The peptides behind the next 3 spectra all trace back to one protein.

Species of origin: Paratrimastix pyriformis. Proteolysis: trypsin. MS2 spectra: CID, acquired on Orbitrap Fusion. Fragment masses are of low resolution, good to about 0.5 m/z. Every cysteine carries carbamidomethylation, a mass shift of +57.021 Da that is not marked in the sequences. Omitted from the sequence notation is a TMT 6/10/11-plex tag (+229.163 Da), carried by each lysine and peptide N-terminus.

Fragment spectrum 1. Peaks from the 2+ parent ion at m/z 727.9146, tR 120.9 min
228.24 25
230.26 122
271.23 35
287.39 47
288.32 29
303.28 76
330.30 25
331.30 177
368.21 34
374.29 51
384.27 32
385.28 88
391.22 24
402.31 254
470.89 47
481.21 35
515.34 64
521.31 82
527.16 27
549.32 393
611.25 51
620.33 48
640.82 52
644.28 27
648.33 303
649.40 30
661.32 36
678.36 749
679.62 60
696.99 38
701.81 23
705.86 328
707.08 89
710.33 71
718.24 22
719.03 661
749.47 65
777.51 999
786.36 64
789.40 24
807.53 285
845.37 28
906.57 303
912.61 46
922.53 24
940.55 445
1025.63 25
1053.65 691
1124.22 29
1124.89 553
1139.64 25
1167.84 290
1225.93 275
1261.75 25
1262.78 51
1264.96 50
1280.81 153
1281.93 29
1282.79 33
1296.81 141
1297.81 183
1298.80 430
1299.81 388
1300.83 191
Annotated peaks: 515.34 y4, 678.36 y5 +Y, 807.53 y6 +E, 906.57 y7 +V, 1053.65 y8 +F, 1124.89 y9 +A, 331.30 b1 +T, 549.32 b3 +AF, 648.33 b4 +V, 777.51 b5 +E, 940.55 b6 +Y, 1167.84 b8 +LN, 1280.81 b9 +L, 271.23 y2-NH3, 789.40 y6-H2O, 922.53 b6-H2O, 1262.78 b9-H2O, 303.28 a1, 374.29 a2, 521.31 a3, 749.47 a5, 912.61 a6, 1025.63 a7, 385.28 y3-NH3 or b2-NH3, 402.31 y3 or b2, 719.03 p-H2O++, 649.40 b4 isotope, 1281.93 b9 isotope
Best match: TAFVEYLNLR
P(correct): 99%

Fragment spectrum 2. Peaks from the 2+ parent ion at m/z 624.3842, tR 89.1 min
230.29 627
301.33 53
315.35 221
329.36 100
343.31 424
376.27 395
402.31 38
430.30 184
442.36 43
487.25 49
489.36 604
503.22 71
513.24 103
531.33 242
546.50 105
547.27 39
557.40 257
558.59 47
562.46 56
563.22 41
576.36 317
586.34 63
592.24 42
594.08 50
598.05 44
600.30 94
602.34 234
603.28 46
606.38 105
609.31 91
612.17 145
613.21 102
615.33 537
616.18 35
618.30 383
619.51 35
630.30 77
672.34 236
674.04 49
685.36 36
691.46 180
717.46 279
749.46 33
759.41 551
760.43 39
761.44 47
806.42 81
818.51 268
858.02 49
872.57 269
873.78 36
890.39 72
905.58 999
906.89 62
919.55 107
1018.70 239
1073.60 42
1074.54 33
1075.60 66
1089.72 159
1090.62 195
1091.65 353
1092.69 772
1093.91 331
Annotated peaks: 376.27 y1 +K, 489.36 y2 +L, 576.36 y3 +S, 691.46 y4 +D, 806.42 y5 +D, 919.55 y6 +L, 329.36 b1 +V, 442.36 b2 +L, 557.40 b3 +D, 672.34 b4 +D, 759.41 b5 +S, 872.57 b6 +L, 301.33 a1, 615.33 p-H2O++, 558.59 b3 isotope, 760.43 b5 isotope
Best match: VLDDSLK
P(correct): 99%

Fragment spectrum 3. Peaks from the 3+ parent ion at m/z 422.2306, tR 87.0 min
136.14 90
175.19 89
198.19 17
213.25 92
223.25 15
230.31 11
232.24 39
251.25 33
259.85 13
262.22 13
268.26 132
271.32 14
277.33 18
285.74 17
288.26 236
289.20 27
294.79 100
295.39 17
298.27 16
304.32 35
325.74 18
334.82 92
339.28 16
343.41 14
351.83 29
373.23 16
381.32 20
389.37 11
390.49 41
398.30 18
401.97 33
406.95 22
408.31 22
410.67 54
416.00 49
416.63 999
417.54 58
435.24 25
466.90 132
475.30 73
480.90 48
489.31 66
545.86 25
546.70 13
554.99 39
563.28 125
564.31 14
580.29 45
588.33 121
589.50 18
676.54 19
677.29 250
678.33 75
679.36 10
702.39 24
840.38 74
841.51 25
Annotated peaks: 175.19 y1 +R, 288.26 y2 +L, 213.25 y3++ +H, 588.33 y4 +Y, 294.79 y4++, 702.39 y5 +N, 351.83 y5++, 563.28 b2 +WF, 677.29 b3 +N, 840.38 b4 +Y, 489.31 b5++ +H, 545.86 b6++ +L, 408.31 y3-NH3, 136.14 immonium Y, 564.31 b2 isotope, 589.50 y4 isotope, 678.33 b3 isotope, 841.51 b4 isotope
Best match: WFNYHLR
P(correct): 99%

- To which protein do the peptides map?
  Actin binding protein (PAPYR_5280, A0ABQ8UHQ0).

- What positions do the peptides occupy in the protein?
  TAFVEYLNLR (30-39), WFNYHLR (180-186), VLDDSLK (238-244).

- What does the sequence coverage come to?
  Coverage: 24 of 532 residues, 5%.